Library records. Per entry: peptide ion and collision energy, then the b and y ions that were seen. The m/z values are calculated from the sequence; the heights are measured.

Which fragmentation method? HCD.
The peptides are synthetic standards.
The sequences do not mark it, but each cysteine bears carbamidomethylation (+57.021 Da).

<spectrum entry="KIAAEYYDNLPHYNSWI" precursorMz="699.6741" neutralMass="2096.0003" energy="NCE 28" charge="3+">
<x>132.102 242.186 313.223 318.181 384.261 513.303 591.295 676.366 708.351 789.883 839.430 846.904 890.420 916.431 954.457 983.460 1068.500 1181.584</x>
<height>921 70 65 145 65 201 57 254 256 189 124 490 999 175 201 188 210 222</height>
<ann>"y1" "b2" "b3" "y2" "b4" "b5" "b10++" "b6" "b12++" "b13++" "b7" "b14++" "b15++" "y7" "b8" "b16++" "b9" "b10"</ann>
</spectrum>

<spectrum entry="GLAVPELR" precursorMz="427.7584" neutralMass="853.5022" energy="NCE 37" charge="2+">
<x>171.113 175.119 242.150 257.653 288.203 417.246 514.298 613.367 684.404</x>
<height>681 238 486 142 613 75 999 144 398</height>
<ann>"b2" "y1" "b3" "y4++" "y2" "y3" "y4" "y5" "y6"</ann>
</spectrum>

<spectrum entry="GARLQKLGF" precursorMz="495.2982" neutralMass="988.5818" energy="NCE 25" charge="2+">
<x>129.066 166.086 223.108 285.167 327.706 336.192 384.248 398.251 412.759 431.269 464.287 526.310 592.345 654.405 705.429 767.489 824.510</x>
<height>22 136 316 42 115 156 999 39 477 12 116 248 24 580 37 251 22</height>
<ann>"b2" "y1" "y2" "b3" "b6++" "y3" "b7++" "b4" "b8++" "y7++" "y4" "b5" "y5" "b6" "y6" "b7" "b8"</ann>
</spectrum>

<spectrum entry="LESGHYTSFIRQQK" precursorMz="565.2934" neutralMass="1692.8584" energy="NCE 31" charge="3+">
<x>147.113 243.134 524.246 585.817 646.325 654.346 682.857 710.354 726.373 774.384 790.894 906.516 1007.563 1170.627</x>
<height>270 340 42 192 52 173 138 151 999 105 480 102 98 61</height>
<ann>"y1" "b2" "b5" "y9++" "b11++" "y10++" "y11++" "b12++" "y12++" "b13++" "y13++" "y7" "y8" "y9"</ann>
</spectrum>